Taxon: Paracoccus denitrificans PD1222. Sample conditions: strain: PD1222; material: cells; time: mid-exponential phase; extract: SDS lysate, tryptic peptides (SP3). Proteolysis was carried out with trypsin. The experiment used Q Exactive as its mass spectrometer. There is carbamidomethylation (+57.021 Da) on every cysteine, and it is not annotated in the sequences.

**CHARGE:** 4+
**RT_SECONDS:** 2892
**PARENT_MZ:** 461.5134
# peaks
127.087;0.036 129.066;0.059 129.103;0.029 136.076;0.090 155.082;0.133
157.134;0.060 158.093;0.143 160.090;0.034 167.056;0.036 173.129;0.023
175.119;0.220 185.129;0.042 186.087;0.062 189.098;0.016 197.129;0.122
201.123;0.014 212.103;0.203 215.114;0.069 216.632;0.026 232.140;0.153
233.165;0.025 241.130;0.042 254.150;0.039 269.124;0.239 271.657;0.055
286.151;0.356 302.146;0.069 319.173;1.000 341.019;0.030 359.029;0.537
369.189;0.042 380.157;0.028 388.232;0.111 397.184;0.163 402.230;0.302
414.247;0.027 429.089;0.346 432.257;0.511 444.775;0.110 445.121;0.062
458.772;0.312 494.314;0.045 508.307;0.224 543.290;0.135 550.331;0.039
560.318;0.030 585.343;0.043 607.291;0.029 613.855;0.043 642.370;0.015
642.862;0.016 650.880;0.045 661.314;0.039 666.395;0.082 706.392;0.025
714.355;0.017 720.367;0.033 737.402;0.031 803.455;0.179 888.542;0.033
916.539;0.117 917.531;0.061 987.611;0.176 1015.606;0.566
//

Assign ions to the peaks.
y1 175.12 | y2 232.14 | y3 319.17 | y3++ 160.09 | y4 432.26 | y4++ 216.63 | y5 560.32 | b6 666.40 | b7 803.46 | b7++ 402.23 | b8 916.54 | b8++ 458.77 | b9 1015.61 | b9++ 508.31 | b11++ 585.34 | b12++ 613.86 | b13++ 642.37 | b14++ 706.39 | y1-NH3 158.09 | y2-NH3 215.11 | y3-NH3 302.15 | y4-H2O 414.25 | y5-NH3 543.29 | y5-H2O++ 271.66 | y8-NH3 714.36 | a8 888.54 | a9 987.61 | int. PG-CO 127.09 | int. PG 155.08 | int. IS-CO 173.13 | int. GQ 186.09 | int. VP 197.13 | int. IS 201.12 | int. PGG 212.10 | int. VPG 254.15 | int. PGGG 269.12 | int. PGGGQ 397.18

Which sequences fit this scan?
LGIRPEHLVPGGGQISGR
Confidence: very strong

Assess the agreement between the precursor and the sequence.
Calculated m/z 461.5129 implies an error of +1.1 ppm.

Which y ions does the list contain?
y1, y2, y3, y4 and y5.